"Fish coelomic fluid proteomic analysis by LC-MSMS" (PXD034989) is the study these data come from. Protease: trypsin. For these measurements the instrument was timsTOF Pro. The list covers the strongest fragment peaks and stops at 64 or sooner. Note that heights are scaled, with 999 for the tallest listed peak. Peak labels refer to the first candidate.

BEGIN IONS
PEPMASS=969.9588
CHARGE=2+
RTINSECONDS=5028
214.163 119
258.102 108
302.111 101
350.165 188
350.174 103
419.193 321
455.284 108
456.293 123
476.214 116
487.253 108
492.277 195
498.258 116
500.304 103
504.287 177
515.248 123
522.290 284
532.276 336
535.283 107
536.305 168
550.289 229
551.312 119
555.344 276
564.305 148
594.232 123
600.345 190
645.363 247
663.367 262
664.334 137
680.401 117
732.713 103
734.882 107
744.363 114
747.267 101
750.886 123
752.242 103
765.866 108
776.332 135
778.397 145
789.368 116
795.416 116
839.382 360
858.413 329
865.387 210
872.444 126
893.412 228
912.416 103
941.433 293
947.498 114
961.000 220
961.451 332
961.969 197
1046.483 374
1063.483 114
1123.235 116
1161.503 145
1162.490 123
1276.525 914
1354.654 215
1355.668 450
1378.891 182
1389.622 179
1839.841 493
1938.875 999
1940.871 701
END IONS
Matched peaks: y5 = 551.312 | y7 = 858.413 | y9 = 1046.483 | y10 = 1161.503 | y11 = 1276.525 | y12 = 1389.622 | y16 = 1839.841 | b3 = 350.174 | b5 = 550.289 | b6 = 663.367 | b7 = 778.397 | b8 = 893.412 | b4-H2O = 419.193 | b5-H2O = 532.276 | b6-H2O = 645.363 | b10-H2O = 1063.483 | a5 = 522.290 | precursor-NH3²⁺ = 961.451
Peptide candidates:
  VYSSLLDDGMFC(+57.02)AGYLK (90%)
Mods: carbamidomethylation on C12 | Elemental formula: C87H131N19O27S2 | Monoisotopic mass: 1937.8903 Da | Precursor mass error: +6.6 ppm | Cleavages seen: 8 of 16 | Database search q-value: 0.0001 | Residues the ladder does not order: Y2-S3, S4-L5, G9-M10, F11-C12, A13-K17